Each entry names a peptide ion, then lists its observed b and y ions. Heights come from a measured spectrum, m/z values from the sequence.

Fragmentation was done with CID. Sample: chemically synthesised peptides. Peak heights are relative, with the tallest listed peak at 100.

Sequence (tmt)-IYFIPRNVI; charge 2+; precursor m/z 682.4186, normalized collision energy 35
-----
[231.170,2%] (y(2))
[343.254,35%] (b(1))
[501.314,2%] (y(4))
[506.318,25%] (b(2))
[510.316,26%] (b(6) 2+)
[511.295,13%] (y(8) 2+)
[567.337,30%] (b(7) 2+)
[598.367,40%] (y(5))
[616.871,28%] (b(8) 2+)
[653.386,48%] (b(3))
[711.451,15%] (y(6))
[766.470,93%] (b(4))
[858.520,34%] (y(7))
[863.523,1%] (b(5))
[1019.624,1%] (b(6))
[1021.583,100%] (y(8))
-----

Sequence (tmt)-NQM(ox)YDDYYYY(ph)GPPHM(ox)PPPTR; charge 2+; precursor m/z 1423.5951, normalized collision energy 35
-----
[470.272,6%] (y(4))
[472.272,16%] (b(2))
[567.325,98%] (y(5))
[619.307,7%] (b(3))
[673.292,7%] (y(11) 2+)
[714.360,15%] (y(6))
[754.823,7%] (y(12) 2+)
[782.370,11%] (b(4))
[836.355,8%] (y(13) 2+)
[851.419,8%] (y(7))
[897.397,79%] (b(5))
[948.472,89%] (y(8))
[1012.424,100%] (b(6))
[1032.914,1%] (y(16) 2+)
[1045.525,68%] (y(9))
[1066.919,5%] (b(14) 2+)
[1102.546,85%] (y(10))
[1114.445,3%] (y(17) 2+)
[1140.436,4%] (b(15) 2+)
[1175.488,21%] (b(7))
[1187.963,3%] (y(18) 2+)
[1237.489,3%] (b(17) 2+)
[1251.992,6%] (y(19) 2+)
[1286.015,2%] (b(18) 2+)
[1338.551,26%] (b(8))
[1345.576,33%] (y(11))
[1501.614,26%] (b(9))
[1508.639,4%] (y(12))
[1671.703,11%] (y(13))
[1744.644,46%] (b(10))
[1801.665,42%] (b(11))
[1834.766,69%] (y(14))
[1898.718,4%] (b(12))
[1949.793,72%] (y(15))
[1995.771,4%] (b(13))
-----

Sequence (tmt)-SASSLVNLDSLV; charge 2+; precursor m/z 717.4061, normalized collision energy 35
-----
[660.356,83%] (y(6))
[675.387,33%] (b(5))
[774.456,100%] (b(6))
[888.499,33%] (b(7))
[1001.583,50%] (b(8))
[1116.610,33%] (b(9))
[1203.642,33%] (b(10))
-----

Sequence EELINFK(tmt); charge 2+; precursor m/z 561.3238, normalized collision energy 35
-----
[259.092,5%] (b(2))
[372.177,16%] (b(3))
[375.739,9%] (y(4) 2+)
[376.276,62%] (y(1))
[432.281,11%] (y(5) 2+)
[485.261,19%] (b(4))
[496.803,5%] (y(6) 2+)
[523.344,72%] (y(2))
[599.304,7%] (b(5))
[637.387,100%] (y(3))
[746.372,26%] (b(6))
[750.471,19%] (y(4))
[863.555,6%] (y(5))
[992.598,2%] (y(6))
-----

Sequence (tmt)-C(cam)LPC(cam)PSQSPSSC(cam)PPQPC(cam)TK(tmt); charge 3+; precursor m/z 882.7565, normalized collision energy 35
-----
[319.181,1%] (y(3) 2+)
[367.707,11%] (y(4) 2+)
[376.276,10%] (y(1))
[390.201,3%] (b(1))
[431.736,2%] (y(5) 2+)
[477.323,5%] (y(2))
[480.263,3%] (y(6) 2+)
[503.285,11%] (b(2))
[528.789,100%] (y(7) 2+)
[600.338,2%] (b(3))
[608.804,13%] (y(8) 2+)
[637.354,9%] (y(3))
[652.320,6%] (y(9) 2+)
[695.836,4%] (y(10) 2+)
[734.407,62%] (y(4))
[744.363,41%] (y(11) 2+)
[760.368,32%] (b(4))
[787.879,27%] (y(12) 2+)
[851.908,21%] (y(13) 2+)
[857.421,5%] (b(5))
[862.465,15%] (y(5))
[944.453,32%] (b(6))
[959.518,8%] (y(6))
[1023.966,2%] (y(16) 2+)
[1056.571,66%] (y(7))
[1072.512,38%] (b(7))
[1129.034,2%] (y(18) 2+)
[1159.544,30%] (b(8))
[1216.602,4%] (y(8))
[1303.634,2%] (y(9))
[1343.629,3%] (b(10))
[1430.661,5%] (b(11))
[1487.718,4%] (y(11))
[1574.750,2%] (y(12))
[1590.691,38%] (b(12))
-----

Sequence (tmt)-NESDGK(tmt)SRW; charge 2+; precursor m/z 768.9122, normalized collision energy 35
-----
[344.213,4%] (b(1))
[431.758,13%] (y(5) 2+)
[448.230,1%] (y(3))
[473.256,8%] (b(2))
[532.788,4%] (y(7) 2+)
[545.301,1%] (b(6) 2+)
[560.288,3%] (b(3))
[588.817,2%] (b(7) 2+)
[597.309,4%] (y(8) 2+)
[666.867,35%] (b(8) 2+)
[675.315,100%] (b(4))
[732.336,4%] (b(5))
[805.488,1%] (y(4))
[862.510,66%] (y(5))
[977.537,1%] (y(6))
[1064.569,7%] (y(7))
[1089.594,1%] (b(6))
[1176.626,2%] (b(7))
[1193.611,3%] (y(8))
-----

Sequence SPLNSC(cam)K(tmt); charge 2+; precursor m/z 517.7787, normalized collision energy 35
-----
[185.092,5%] (b(2))
[298.176,19%] (b(3))
[369.194,7%] (y(4) 2+)
[376.276,59%] (y(1))
[412.219,27%] (b(4))
[425.736,15%] (y(5) 2+)
[474.263,52%] (y(6) 2+)
[499.251,60%] (b(5))
[536.306,100%] (y(2))
[623.338,99%] (y(3))
[659.282,6%] (b(6))
[737.381,93%] (y(4))
[850.465,20%] (y(5))
-----

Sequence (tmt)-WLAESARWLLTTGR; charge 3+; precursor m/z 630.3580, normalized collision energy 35
-----
[232.140,2%] (y(2))
[333.188,5%] (y(3))
[416.250,21%] (b(1))
[434.236,25%] (y(4))
[501.796,8%] (y(8) 2+)
[522.295,30%] (b(7) 2+)
[529.334,28%] (b(2))
[537.314,8%] (y(9) 2+)
[547.320,44%] (y(5))
[580.830,100%] (y(10) 2+)
[600.371,33%] (b(3))
[615.335,79%] (b(8) 2+)
[645.352,3%] (y(11) 2+)
[660.404,31%] (y(6))
[671.877,38%] (b(9) 2+)
[680.870,23%] (y(12) 2+)
[728.419,48%] (b(10) 2+)
[729.413,80%] (b(4))
[737.412,54%] (y(13) 2+)
[778.943,26%] (b(11) 2+)
[816.445,13%] (b(5))
[829.467,16%] (b(12) 2+)
[846.483,51%] (y(7))
[857.978,26%] (b(13) 2+)
[887.482,8%] (b(6))
[1002.584,2%] (y(8))
-----